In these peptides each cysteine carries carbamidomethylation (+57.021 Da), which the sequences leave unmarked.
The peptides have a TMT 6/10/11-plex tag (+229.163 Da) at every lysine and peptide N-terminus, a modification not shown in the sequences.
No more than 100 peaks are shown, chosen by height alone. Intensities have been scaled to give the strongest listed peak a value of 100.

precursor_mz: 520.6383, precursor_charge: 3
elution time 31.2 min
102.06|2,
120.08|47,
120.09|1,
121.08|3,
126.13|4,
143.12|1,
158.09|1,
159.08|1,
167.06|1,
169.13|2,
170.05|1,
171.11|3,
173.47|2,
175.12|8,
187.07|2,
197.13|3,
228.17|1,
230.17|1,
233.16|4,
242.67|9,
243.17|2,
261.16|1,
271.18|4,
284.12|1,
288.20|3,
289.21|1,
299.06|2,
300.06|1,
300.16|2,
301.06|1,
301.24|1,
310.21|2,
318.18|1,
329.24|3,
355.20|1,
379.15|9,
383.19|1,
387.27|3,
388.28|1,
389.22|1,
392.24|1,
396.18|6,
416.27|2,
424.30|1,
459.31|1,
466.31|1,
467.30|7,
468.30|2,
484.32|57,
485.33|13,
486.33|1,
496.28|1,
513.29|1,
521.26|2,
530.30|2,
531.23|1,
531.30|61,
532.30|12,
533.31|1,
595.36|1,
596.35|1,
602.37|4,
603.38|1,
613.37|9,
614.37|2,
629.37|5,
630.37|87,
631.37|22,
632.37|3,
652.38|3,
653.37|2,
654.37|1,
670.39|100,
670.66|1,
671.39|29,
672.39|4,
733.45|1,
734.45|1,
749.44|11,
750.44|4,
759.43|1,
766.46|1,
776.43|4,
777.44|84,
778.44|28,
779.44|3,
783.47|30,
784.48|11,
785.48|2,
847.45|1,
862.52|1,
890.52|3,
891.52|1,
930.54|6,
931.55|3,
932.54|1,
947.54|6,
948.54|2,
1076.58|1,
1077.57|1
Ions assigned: 175.12 y1 +R, 288.20 y2 +L, 387.27 y3 +V, 484.32 y4 +P, 242.67 y4++, 613.37 y5 +E, 670.39 y6 +G, 783.47 y7 +L, 392.24 y7++, 930.54 y8 +F, 329.24 b1 +V, 416.27 b2 +S, 531.30 b3 +D, 630.37 b4 +V, 777.44 b5 +F, 890.52 b6 +L, 947.54 b7 +G, 1076.58 b8 +E, 158.09 y1-NH3, 271.18 y2-NH3, 466.31 y4-H2O, 467.30 y4-NH3, 595.36 y5-H2O, 652.38 y6-H2O, 653.37 y6-NH3, 513.29 b3-H2O, 759.43 b5-H2O, 301.24 a1, 602.37 a4, 749.44 a5, 862.52 a6, 143.12 int. LG-CO, 159.08 int. GE-CO, 169.13 int. PV-CO, 171.11 int. LG, 187.07 int. GE, 197.13 int. PV, 233.16 int. FL-CO, 261.16 int. FL, 284.12 int. GEP, 300.16 int. LGE, 310.21 int. PVL, 318.18 int. FLG, 383.19 int. GEPV, 102.06 E immonium, 120.08 F immonium, 230.17 whole tag, 126.13 reporter ion, 121.08 F immonium isotope, 243.17 y4++ isotope, 289.21 y2 isotope, 388.28 y3 isotope, 468.30 y4-NH3 isotope, 485.33 y4 isotope, 486.33 y4 2nd isotope, 532.30 b3 isotope, 533.31 b3 2nd isotope, 603.38 a4 isotope, 614.37 y5 isotope, 631.37 b4 isotope, 632.37 b4 2nd isotope, 654.37 y6-NH3 isotope, 671.39 y6 isotope, 672.39 y6 2nd isotope, 750.44 a5 isotope, 778.44 b5 isotope, 779.44 b5 2nd isotope, 784.48 y7 isotope, 785.48 y7 2nd isotope, 891.52 b6 isotope, 931.55 y8 isotope, 932.54 y8 2nd isotope, 948.54 b7 isotope
Sequence: VSDVFLGEPVLR
Estimated probability: 99%
Runners-up: none
Mods: only the fixed ones
Theoretical neutral mass: 1558.8922 Da
Share of listed intensity explained: 94%
Cleavages seen: 11 of 11
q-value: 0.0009
Source protein: Uncharacterized protein (CHLRE_03g204500v5, A0A2K3DZ68)
Position in protein: 748-759
Precursor neutral mass: 1558.893 Da

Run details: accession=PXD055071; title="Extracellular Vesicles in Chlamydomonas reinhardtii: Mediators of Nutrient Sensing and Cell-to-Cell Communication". Taxonomy: Chlamydomonas reinhardtii. Sample conditions: material: extracellular vesicles from culture medium. Proteolysis was carried out with trypsin. MS2 spectra: HCD, acquired on Orbitrap Fusion.